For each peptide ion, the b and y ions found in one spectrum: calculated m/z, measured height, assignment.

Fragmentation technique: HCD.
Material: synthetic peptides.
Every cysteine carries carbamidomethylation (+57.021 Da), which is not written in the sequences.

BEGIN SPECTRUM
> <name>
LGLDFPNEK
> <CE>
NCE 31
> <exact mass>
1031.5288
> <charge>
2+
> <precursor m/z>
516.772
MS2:
147.113: 5.4 (y1)
171.113: 28.4 (b2)
276.155: 5.7 (y2)
284.197: 6.7 (b3)
317.663: 1.8 (y5 2+)
390.198: 7.1 (y3)
399.224: 10.8 (b4)
431.719: 2.7 (y7 2+)
460.230: 0.6 (y8 2+)
487.251: 99.1 (y4)
546.292: 1.4 (b5)
634.320: 77.3 (y5)
749.346: 77.2 (y6)
862.430: 27.7 (y7)
919.452: 100.0 (y8)
END SPECTRUM

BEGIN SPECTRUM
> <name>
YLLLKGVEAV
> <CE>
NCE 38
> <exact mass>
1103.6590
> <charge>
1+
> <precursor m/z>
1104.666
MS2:
118.086: 0.9 (y1)
189.123: 1.4 (y2)
277.155: 100.0 (b2)
390.239: 26.6 (b3)
503.323: 1.7 (b4)
602.351: 6.2 (y6)
688.439: 10.9 (b6)
715.435: 1.1 (y7)
END SPECTRUM

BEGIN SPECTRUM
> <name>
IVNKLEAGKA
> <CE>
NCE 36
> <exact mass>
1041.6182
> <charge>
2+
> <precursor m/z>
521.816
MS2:
213.160: 44.6 (b2)
218.150: 21.0 (y2)
275.171: 25.5 (y3)
327.203: 10.5 (b3)
346.208: 36.7 (y4)
358.719: 6.9 (y7 2+)
415.740: 24.9 (y8 2+)
455.298: 12.7 (b4)
475.251: 38.1 (y5)
568.382: 11.2 (b5)
588.335: 49.1 (y6)
697.424: 8.2 (b6)
716.430: 31.7 (y7)
768.461: 4.6 (b7)
825.483: 6.5 (b8)
830.473: 100.0 (y8)
929.541: 36.6 (y9)
END SPECTRUM

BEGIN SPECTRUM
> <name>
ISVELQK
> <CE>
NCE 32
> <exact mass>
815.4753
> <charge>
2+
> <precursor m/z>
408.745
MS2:
147.113: 82.1 (y1)
201.123: 34.9 (b2)
275.171: 21.0 (y2)
388.255: 28.6 (y3)
429.234: 21.9 (b4)
517.298: 25.5 (y4)
616.366: 41.3 (y5)
703.398: 100.0 (y6)
END SPECTRUM

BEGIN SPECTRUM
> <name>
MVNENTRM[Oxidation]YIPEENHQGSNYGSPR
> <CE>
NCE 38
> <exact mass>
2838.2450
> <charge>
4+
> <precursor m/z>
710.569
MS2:
175.119: 10.9 (y1)
231.116: 31.7 (b2)
272.172: 15.8 (y2)
345.159: 6.9 (b3)
359.204: 7.9 (y3)
416.225: 17.6 (y4)
423.200: 3.4 (b7 2+)
449.201: 9.9 (y12 3+)
483.225: 2.1 (y9 2+)
496.718: 5.5 (b8 2+)
551.755: 16.9 (y10 2+)
608.776: 10.7 (y11 2+)
673.298: 5.3 (y12 2+)
693.331: 13.7 (y6)
737.819: 3.5 (y13 2+)
780.363: 16.7 (y7)
786.345: 48.9 (y14 2+)
832.372: 4.7 (y21 3+)
837.385: 100.0 (y8)
870.386: 6.7 (y22 3+)
924.419: 2.6 (y16 2+)
965.444: 59.6 (y9)
992.429: 4.9 (b8)
1102.502: 13.9 (y10)
1155.492: 3.8 (b9)
1216.545: 7.6 (y11)
1268.576: 2.4 (b10)
1345.588: 4.3 (y12)
1474.631: 2.8 (y13)
1571.683: 6.7 (y14)
END SPECTRUM

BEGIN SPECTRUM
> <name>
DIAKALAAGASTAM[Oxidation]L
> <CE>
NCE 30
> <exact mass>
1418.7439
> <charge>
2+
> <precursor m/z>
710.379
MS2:
132.102: 3.3 (y1)
229.118: 19.7 (b2)
279.137: 100.0 (y2)
300.155: 8.0 (b3)
350.174: 27.6 (y3)
377.727: 1.7 (b8 2+)
406.237: 14.0 (b9 2+)
428.250: 8.3 (b4)
441.756: 34.1 (b10 2+)
451.222: 8.8 (y4)
485.272: 4.8 (b11 2+)
499.287: 21.6 (b5)
535.796: 1.6 (b12 2+)
538.254: 9.6 (y5)
571.314: 2.5 (b13 2+)
609.291: 2.7 (y6)
612.372: 24.8 (b6)
666.313: 6.8 (y7)
683.409: 19.7 (b7)
737.350: 9.8 (y8)
754.446: 19.0 (b8)
808.387: 6.4 (y9)
811.467: 22.1 (b9)
882.504: 28.0 (b10)
921.471: 1.5 (y10)
969.536: 6.6 (b11)
1070.584: 4.7 (b12)
1120.603: 2.1 (y12)
1141.621: 9.8 (b13)
1191.640: 2.3 (y13)
END SPECTRUM

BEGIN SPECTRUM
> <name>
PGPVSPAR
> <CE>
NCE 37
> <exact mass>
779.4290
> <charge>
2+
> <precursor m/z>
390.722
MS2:
155.081: 42.1 (b2)
175.119: 31.9 (y1)
252.134: 3.3 (b3)
313.685: 12.3 (y6 2+)
343.209: 23.8 (y3)
430.241: 100.0 (y4)
529.309: 56.0 (y5)
626.362: 37.4 (y6)
683.383: 98.9 (y7)
END SPECTRUM

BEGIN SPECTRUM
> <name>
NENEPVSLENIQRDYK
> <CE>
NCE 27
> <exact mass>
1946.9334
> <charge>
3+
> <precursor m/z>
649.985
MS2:
147.113: 18.4 (y1)
244.093: 25.2 (b2)
310.176: 18.6 (y2)
358.136: 6.5 (b3)
487.178: 8.0 (b4)
533.270: 2.3 (y8 2+)
589.812: 3.5 (y9 2+)
633.328: 23.0 (y10 2+)
682.862: 7.9 (y11 2+)
709.363: 2.2 (y5)
731.388: 100.0 (y12 2+)
795.910: 24.5 (y13 2+)
852.931: 70.3 (y14 2+)
917.453: 4.5 (y15 2+)
936.490: 3.7 (y7)
1065.532: 3.3 (y8)
1178.616: 2.0 (y9)
1265.648: 3.4 (y10)
1364.717: 1.7 (y11)
END SPECTRUM

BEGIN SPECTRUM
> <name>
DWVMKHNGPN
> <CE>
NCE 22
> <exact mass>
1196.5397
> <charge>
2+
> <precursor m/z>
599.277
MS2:
133.061: 14.4 (y1)
230.114: 36.2 (y2)
287.135: 18.3 (y3)
302.114: 100.0 (b2)
399.190: 6.0 (y7 2+)
399.192: 6.0 (b6 2+)
401.178: 57.5 (y4)
401.182: 57.5 (b3)
448.724: 71.7 (y8 2+)
484.724: 4.8 (b8 2+)
532.222: 8.3 (b4)
533.250: 34.1 (b9 2+)
538.237: 22.3 (y5)
541.764: 65.1 (y9 2+)
666.332: 35.9 (y6)
797.372: 92.2 (y7)
797.376: 92.2 (b6)
896.441: 52.6 (y8)
911.419: 11.3 (b7)
968.441: 17.5 (b8)
END SPECTRUM

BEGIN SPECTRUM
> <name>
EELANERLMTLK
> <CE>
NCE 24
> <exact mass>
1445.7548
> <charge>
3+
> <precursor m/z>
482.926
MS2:
147.113: 5.6 (y1)
259.092: 3.9 (b2)
260.197: 0.6 (y2)
361.245: 0.9 (y3)
372.177: 0.6 (b3)
381.239: 2.0 (y6 2+)
445.760: 9.6 (y7 2+)
502.781: 47.2 (y8 2+)
538.300: 100.0 (y9 2+)
594.842: 59.7 (y10 2+)
605.369: 0.6 (y5)
659.363: 5.6 (y11 2+)
END SPECTRUM